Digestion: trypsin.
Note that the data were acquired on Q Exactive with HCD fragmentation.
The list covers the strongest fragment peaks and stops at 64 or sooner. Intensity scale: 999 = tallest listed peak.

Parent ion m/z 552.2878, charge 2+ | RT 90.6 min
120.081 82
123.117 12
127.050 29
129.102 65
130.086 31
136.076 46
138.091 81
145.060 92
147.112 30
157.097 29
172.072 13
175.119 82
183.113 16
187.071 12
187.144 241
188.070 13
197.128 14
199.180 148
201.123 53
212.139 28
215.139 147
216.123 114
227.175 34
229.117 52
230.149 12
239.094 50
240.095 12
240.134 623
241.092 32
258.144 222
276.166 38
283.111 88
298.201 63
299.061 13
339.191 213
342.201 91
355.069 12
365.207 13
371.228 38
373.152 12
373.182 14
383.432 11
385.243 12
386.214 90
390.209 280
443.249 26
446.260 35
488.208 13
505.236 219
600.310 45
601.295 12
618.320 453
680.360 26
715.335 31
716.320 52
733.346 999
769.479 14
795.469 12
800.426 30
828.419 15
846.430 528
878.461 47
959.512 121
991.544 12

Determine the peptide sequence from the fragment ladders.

Converting the precursor at m/z 552.2878 (2+) to neutral mass gives 1102.561 Da.

y series, read from the C-terminus, beginning at water plus a proton (19.018):
y1 175.119: +156.101 = R
y2 276.166: +101.047 = T
y3 390.209: +114.043 = N
y4 505.236: +115.027 = D
y5 618.320: +113.084 = L/I
y6 733.346: +115.026 = D
y7 846.430: +113.084 = L/I
y8 959.512: +113.082 = L/I
Beyond the last y ion, up to the whole peptide (MH+): 144.06 = possibly G + S

The b ladder begins at 1.007 (a proton) and is read from the N-terminus:
b? 145.060: +144.053 = possibly G + S
b? 258.144: +113.084 = L/I
b? 371.228: +113.084 = L/I

From these steps alone: <gap 144.053>LLDLDNTR. L stands for leucine or isoleucine, which have the same mass.

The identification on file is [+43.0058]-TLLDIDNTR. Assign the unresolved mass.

Gap 144.053 -> [+43.0058]-T (144.053)
Peptide mass: 1102.562 Da (calculated).

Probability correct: 90%
Interpreted peaks:
- y6, 733.346
- b2-H2O, 240.134
- y7, 846.430
- y5, 618.320
- y3, 390.209
- b2, 258.144
- y4, 505.236
- int. LL-CO, 199.180
- y8, 959.512
- b1, 145.060
- int. LLD, 342.201
- y1, 175.119
- int. LD-CO, 201.123
- y6-NH3, 716.320
- int. LD, 229.117
- y5-H2O, 600.310
- y2, 276.166
- b3, 371.228
- int. LL, 227.175
- y6-H2O, 715.335
- y3-NH3, 373.182
- y4-NH3, 488.208
- y5-NH3, 601.295
- a2, 230.149